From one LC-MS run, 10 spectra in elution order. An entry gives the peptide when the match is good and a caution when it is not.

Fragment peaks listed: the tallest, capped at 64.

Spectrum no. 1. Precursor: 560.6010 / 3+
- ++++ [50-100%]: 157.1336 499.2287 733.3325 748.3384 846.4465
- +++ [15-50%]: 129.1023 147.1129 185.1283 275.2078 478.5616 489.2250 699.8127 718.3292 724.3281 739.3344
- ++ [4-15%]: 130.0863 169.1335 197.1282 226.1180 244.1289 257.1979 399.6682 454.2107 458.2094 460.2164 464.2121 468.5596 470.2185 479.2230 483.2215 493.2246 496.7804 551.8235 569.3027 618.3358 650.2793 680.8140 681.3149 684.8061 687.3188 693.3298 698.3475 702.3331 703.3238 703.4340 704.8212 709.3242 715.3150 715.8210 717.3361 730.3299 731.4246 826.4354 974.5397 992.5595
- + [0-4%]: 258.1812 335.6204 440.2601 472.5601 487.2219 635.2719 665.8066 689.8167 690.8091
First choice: AIPVSREEKPSSAPSS + a calcium ion in place of two protons (+37.947 Da) (site open)
Est. probability: 25%
Could also be: none found
Assigned peaks: y_14^3+ = 499.2287, a_2 = 157.1336, y_14^2+ = 748.3384, y_14-18^2+ = 739.3344, b_2 = 185.1283, y_13^2+ = 699.8127, y_12^2+ = 650.2793, b_13-17^2+ = 687.3188, y_13-18^2+ = 690.8091, internal PVSR = 440.2601

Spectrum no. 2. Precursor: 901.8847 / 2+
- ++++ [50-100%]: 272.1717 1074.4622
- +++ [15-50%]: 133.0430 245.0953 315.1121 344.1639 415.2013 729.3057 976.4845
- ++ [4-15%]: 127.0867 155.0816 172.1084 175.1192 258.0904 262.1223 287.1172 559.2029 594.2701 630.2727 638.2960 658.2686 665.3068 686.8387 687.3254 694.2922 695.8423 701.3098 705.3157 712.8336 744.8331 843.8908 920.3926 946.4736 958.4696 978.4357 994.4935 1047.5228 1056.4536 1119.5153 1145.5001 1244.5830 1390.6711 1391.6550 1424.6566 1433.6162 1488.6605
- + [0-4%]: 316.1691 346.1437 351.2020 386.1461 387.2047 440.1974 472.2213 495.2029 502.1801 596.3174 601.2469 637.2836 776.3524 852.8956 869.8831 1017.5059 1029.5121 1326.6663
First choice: GPC[+57.0215]PM[+15.9949]VAPGPEGPST[+79.9663]PR
Est. probability: 85%
Could also be: GPC[+57.0215]PM[+15.9949]VAPGPEGPS[+79.9663]TPR 10%
Positional isomers that this scan does not fully resolve.
Matched intensity: 81%
Bond coverage: 9 of 16
Assigned peaks for the leading candidate: y_2 = 272.1717, y_10 = 1074.4622, y_10-98 = 976.4845, b_3 = 315.1121, b_7 = 729.3057, internal PM[+15.9949]VA = 415.2013, internal PM[+15.9949]V = 344.1639, internal PM[+15.9949] = 245.0953, immonium C(cam) = 133.0430, b_6 = 658.2686, b_7-64 = 665.3068, y_14^2+ = 744.8331, y_11 = 1145.5001, y_11-98 = 1047.5228, y_6 = 694.2922, a_7 = 701.3098, a_2 = 127.0867, b_2 = 155.0816, y_14 = 1488.6605, a_6 = 630.2727, y_1 = 175.1192, b_6-64 = 594.2701, a_3 = 287.1172, y_14-98 = 1390.6711, b_5 = 559.2029, b_15-98 = 1433.6162, y_8 = 920.3926, internal PC[+57.0215] = 258.0904, y_14-98^2+ = 695.8423, y_14-64 = 1424.6566, y_10-18 = 1056.4536, y_14-64^2+ = 712.8336, parent-64^2+ = 869.8831, parent-98^2+ = 852.8956, y_6-98 = 596.3174, internal PC[+57.0215]PM[+15.9949] = 502.1801, internal PC[+57.0215]PM[+15.9949]V = 601.2469, b_5-64 = 495.2029

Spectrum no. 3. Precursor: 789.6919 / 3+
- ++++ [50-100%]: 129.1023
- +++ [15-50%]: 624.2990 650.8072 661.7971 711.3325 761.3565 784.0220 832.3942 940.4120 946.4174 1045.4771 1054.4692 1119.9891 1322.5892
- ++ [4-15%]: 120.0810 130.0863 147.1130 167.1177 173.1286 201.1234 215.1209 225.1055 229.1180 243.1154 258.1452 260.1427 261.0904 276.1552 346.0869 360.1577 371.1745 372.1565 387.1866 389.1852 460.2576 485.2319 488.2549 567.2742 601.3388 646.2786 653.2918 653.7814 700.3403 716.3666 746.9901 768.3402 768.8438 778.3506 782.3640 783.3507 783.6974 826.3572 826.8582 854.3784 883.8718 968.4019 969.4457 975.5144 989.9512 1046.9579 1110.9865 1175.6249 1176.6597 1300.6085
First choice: KMEVIDDDVPSFHAHGYQEK plus a sodium ion in place of a proton (+21.982 Da), site not determined
Est. probability: 90%
Could also be: none found
Assigned peaks: y_1-18 = 129.1023, y_19^2+ = 1119.9891, y_18^2+ = 1054.4692, parent-17^3+ = 784.0220, y_11^2+ = 650.8072, y_7 = 832.3942, y_6 = 761.3565, y_5 = 624.2990, y_16^2+ = 940.4120, b_4 = 488.2549, y_11 = 1300.6085, y_1 = 147.1130, b_3 = 389.1852, y_17^2+ = 989.9512, y_2-18 = 258.1452, internal ME = 261.0904, b_2 = 260.1427, b_5 = 601.3388, y_8 = 969.4457, y_2 = 276.1552, y_15^2+ = 883.8718, y_1-17 = 130.0863, internal MEV = 360.1577, parent-18^3+ = 783.6974, internal EV-28 = 201.1234, y_14^2+ isotope = 826.8582, y_13^2+ = 768.8438, b_19^2+ = 1110.9865, y_12^2+ = 700.3403, b_8 = 968.4019, y_14^2+ = 826.3572, internal EV = 229.1180, y_8^2+ = 485.2319, b_6 = 716.3666, a_4 = 460.2576, immonium F = 120.0810, b_13^2+ = 768.3402, b_3-18 = 371.1745, y_4 = 567.2742, b_2-17 = 243.1154, y_3-17 = 387.1866, b_3-17 = 372.1565

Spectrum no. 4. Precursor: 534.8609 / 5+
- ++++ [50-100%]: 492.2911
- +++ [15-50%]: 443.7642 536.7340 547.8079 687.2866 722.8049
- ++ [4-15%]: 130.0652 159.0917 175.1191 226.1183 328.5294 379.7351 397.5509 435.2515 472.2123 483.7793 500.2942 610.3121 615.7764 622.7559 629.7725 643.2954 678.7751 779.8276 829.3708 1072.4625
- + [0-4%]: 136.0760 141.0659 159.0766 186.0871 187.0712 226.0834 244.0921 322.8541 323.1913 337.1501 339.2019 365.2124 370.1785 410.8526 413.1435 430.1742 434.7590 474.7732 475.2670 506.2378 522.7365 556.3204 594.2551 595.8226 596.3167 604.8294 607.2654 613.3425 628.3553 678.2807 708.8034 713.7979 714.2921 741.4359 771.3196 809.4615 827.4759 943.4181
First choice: GEYRHWNEWDANQPQLQSVRR with an M+1 precursor
Est. probability: 99%
Could also be: none found
Matched intensity: 84%
Bond coverage: 15 of 20
Assigned peaks: y_8^2+ = 492.2911, b_10^2+ = 687.2866, y_7^2+ = 443.7642, b_8^2+ = 536.7340, y_9-17^2+ = 547.8079, b_11^2+ = 722.8049, y_6^2+ = 379.7351, y_7-17^2+ = 435.2515, y_8^3+ = 328.5294, immonium W = 159.0917, y_1 = 175.1191, b_5 = 643.2954, internal QP = 226.1183, b_7^2+ = 472.2123, b_9^2+ = 629.7725, y_8-17^2+ = 483.7793, b_12^2+ = 779.8276, b_10-17^2+ = 678.7751, b_6 = 829.3708, y_4-17 = 500.2942, b_8 = 1072.4625, y_5^2+ = 323.1913, y_6-17 = 741.4359, b_4 = 506.2378, y_9^2+ = 556.3204, y_5-17 = 628.3553, b_7 = 943.4181, a_2 = 159.0766, b_2 = 187.0712, b_10-18^2+ = 678.2807, internal NE-18 = 226.0834, y_10^2+ = 613.3425, internal AN = 186.0871, b_11-17^2+ = 714.2921, y_10-17^2+ = 604.8294, internal NE = 244.0921, y_7-18^2+ = 434.7590, b_12-17^2+ = 771.3196, internal WNE = 430.1742, b_11-18^2+ = 713.7979, immonium Y = 136.0760, internal PQL = 339.2019

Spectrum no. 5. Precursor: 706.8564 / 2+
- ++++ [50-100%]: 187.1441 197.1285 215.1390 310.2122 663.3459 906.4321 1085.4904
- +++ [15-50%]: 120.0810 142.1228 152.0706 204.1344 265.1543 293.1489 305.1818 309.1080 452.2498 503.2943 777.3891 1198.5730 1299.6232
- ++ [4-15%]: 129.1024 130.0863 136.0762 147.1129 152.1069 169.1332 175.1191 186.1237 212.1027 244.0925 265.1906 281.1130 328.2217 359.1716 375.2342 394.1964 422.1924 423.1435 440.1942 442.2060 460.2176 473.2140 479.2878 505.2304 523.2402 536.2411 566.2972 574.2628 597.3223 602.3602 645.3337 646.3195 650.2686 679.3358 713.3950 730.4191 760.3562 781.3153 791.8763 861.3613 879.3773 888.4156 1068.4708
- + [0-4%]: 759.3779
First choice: no confident match

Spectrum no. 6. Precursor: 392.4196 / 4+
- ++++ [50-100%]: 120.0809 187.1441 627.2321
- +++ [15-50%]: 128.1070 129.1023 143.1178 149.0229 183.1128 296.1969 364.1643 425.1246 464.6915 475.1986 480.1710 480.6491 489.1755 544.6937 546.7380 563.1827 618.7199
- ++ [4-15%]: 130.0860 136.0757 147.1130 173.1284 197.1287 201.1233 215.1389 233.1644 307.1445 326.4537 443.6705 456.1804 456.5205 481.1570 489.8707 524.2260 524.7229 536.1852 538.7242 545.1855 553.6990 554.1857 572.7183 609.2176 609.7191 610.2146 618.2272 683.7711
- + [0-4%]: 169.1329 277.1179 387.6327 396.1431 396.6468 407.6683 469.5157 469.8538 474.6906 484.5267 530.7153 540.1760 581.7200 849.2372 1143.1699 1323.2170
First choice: VTLFEGENFQGC[+57.0215]K plus a calcium ion in place of two protons (+37.947 Da), site not determined
Est. probability: 90%
Could also be: none found
Assigned peaks: immonium F = 120.0809, internal TL-28 = 187.1441, y_10^2+ = 627.2321, y_10-17^2+ = 618.7199, y_1-18 = 129.1023, y_4-17 = 475.1986, y_8^2+ = 489.1755, b_2-18 = 183.1128, y_9-18^2+ = 544.6937, b_3-18 = 296.1969, y_3 = 364.1643, y_8-18^2+ = 480.1710, y_10-18^2+ = 618.2272, y_1-17 = 130.0860, internal TL = 215.1389, y_1 = 147.1130, y_9-17^2+ = 545.1855, a_2 = 173.1284, y_9^2+ = 553.6990, b_2 = 201.1233, y_11^2+ = 683.7711, internal TL-18 = 197.1287, y_2 = 307.1445, internal FE = 277.1179

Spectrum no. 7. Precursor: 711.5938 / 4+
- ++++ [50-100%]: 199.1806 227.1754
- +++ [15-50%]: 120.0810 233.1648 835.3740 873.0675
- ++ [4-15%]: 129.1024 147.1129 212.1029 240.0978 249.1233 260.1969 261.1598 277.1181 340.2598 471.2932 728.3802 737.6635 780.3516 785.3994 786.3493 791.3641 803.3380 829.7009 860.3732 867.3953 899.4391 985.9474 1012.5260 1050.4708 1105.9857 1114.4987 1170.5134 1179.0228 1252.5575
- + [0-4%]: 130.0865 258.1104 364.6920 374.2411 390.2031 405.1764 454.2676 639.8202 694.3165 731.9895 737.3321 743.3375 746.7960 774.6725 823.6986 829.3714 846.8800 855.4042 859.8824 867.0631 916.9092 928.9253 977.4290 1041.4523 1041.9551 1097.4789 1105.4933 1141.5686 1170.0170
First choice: not identified

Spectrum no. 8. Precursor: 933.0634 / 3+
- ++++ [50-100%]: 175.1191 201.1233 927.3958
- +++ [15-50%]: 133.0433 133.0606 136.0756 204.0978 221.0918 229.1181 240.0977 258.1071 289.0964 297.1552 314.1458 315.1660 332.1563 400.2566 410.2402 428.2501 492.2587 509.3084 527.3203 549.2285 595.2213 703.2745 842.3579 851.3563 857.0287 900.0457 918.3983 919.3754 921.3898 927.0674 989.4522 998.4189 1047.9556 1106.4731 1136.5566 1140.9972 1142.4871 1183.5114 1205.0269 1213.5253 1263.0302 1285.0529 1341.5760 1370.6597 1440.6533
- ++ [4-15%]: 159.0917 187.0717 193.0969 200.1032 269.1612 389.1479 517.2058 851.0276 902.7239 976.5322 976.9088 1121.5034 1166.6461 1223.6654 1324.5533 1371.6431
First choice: VEC[+57.0215]GAWVGYEHTSFC[+57.0215]GQQFVLER, carrying a calcium ion in place of two protons (+37.947 Da) at an undetermined site
Est. probability: 40%
Could also be: none found
Assigned peaks: y_1 = 175.1191, parent-17^3+ = 927.3958, a_2 = 201.1233, parent-18^3+ = 927.0674, y_21^3+ = 857.0287, b_2 = 229.1181, immonium Y = 136.0756, immonium C(cam) = 133.0433, y_16^2+ = 998.4189, internal C[+57.0215]GA = 289.0964, y_22^3+ = 900.0457, y_21^2+ = 1285.0529, internal GQQ = 314.1458, y_17^2+ = 1047.9556, y_18^2+ = 1140.9972, b_6 = 703.2745, y_11 = 1370.6597, y_9 = 1136.5566, y_20^2+ = 1205.0269, y_8 = 976.5322, immonium W = 159.0917, b_5 = 517.2058, b_3 = 389.1479

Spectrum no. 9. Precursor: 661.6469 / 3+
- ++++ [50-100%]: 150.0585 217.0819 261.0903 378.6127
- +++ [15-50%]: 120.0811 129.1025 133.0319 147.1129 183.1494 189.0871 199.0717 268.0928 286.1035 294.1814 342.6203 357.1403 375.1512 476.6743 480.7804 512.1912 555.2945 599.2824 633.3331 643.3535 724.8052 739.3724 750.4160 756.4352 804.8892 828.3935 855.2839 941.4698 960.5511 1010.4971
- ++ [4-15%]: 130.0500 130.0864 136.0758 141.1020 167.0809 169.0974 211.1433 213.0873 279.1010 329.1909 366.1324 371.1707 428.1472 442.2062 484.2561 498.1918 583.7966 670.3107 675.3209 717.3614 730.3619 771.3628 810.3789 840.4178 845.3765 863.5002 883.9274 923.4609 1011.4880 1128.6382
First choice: S[+79.9663]SSAMPDVPAPLTNLQFK
Est. probability: 45%
Could also be: SSS[+79.9663]AMPDVPAPLTNLQFK 20%; SS[+79.9663]SAMPDVPAPLTNLQFK 20%
Positional isomers that this scan does not fully resolve.
Assigned peaks for the leading candidate: y_8 = 960.5511, y_8^2+ = 480.7804, y_6 = 750.4160, y_2 = 294.1814, immonium F = 120.0811, y_1-18 = 129.1025, y_1 = 147.1129, y_1-17 = 130.0864, y_10 = 1128.6382, y_7 = 863.5002

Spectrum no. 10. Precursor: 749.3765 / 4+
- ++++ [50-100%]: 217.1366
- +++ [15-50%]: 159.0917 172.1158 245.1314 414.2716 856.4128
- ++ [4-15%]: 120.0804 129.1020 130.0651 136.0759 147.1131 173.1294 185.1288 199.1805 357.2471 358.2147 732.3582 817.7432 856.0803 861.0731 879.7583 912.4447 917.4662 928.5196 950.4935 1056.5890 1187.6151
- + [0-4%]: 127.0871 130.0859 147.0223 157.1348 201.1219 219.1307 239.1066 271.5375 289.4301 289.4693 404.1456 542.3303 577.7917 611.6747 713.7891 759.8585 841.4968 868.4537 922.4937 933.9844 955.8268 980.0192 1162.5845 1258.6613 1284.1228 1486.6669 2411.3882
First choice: MLLADQGQSWKEEVVAMQSWLQGPLK and a sodium ion in place of a proton (+21.982 Da), position not fixed by the fragments
Est. probability: 40%
Could also be: none found
Assigned peaks: a_2 = 217.1366, b_2 = 245.1314, immonium W = 159.0917, y_4 = 414.2716, y_22^3+ isotope = 856.4128, y_23^3+ = 879.7583, y_1-18 = 129.1020, y_24^3+ = 917.4662, y_8 = 928.5196, y_1 = 147.1131, y_22^3+ = 856.0803, y_10 = 1187.6151, y_9 = 1056.5890, y_3 = 357.2471, internal LA = 185.1288, b_3 = 358.2147, y_5 = 542.3303, y_7 = 841.4968, internal LA-28 = 157.1348, y_11 = 1258.6613, y_1-17 = 130.0859

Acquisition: Species of origin: Bos taurus. Recorded for this sample: material: lens cortex (laser capture microdissected). enzyme=trypsin. The peptide ions were fragmented by HCD; the mass spectrometer was Q Exactive Plus.